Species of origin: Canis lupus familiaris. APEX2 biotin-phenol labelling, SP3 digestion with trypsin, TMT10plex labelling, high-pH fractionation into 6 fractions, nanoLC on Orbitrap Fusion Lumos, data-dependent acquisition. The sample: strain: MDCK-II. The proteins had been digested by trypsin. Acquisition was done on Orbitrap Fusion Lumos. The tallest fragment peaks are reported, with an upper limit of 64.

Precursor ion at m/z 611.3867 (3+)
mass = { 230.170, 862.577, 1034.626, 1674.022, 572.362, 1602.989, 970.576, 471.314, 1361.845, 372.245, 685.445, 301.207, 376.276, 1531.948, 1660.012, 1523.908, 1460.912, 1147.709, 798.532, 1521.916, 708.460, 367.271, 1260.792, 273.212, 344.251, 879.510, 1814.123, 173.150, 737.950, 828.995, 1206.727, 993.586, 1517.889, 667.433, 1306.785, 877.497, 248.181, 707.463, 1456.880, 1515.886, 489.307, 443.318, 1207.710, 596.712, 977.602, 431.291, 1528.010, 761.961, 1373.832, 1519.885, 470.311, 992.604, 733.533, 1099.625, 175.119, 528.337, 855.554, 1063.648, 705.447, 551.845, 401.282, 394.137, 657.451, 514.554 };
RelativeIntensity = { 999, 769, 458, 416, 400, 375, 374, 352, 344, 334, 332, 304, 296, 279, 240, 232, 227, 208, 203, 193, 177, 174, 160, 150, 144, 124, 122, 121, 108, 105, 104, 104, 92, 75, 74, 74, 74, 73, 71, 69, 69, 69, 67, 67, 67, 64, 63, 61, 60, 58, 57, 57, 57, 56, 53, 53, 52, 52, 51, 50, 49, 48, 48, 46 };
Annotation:
y1 376.28
y2 733.53
y2++ 367.27
y3 862.58
y4 977.60
y4++ 489.31
y5 1034.63
y6 1147.71
y7 1260.79
y8 1361.85
y9 1460.91
y10 1531.95
b1 301.21
b2 372.25
b3 471.31
b4 572.36
b5 685.45
b6 798.53
b7 855.55
b8 970.58
b9 1099.63
b10 1456.88
b5-H2O 667.43
a1 273.21
a2 344.25
a3 443.32
a5 657.45
cleaved tag 230.17
Best hit: [TMT6plex]-AAVTLLGDEK[TMT6plex]K[TMT6plex], 0.99
Mods: a TMT 6/10/11-plex tag on the N-terminus, a TMT 6/10/11-plex tag on K10 and a TMT 6/10/11-plex tag on K11; Theoretical neutral mass: 1831.1387 Da; Error: -0.3 ppm; Bonds covered: 10 of 10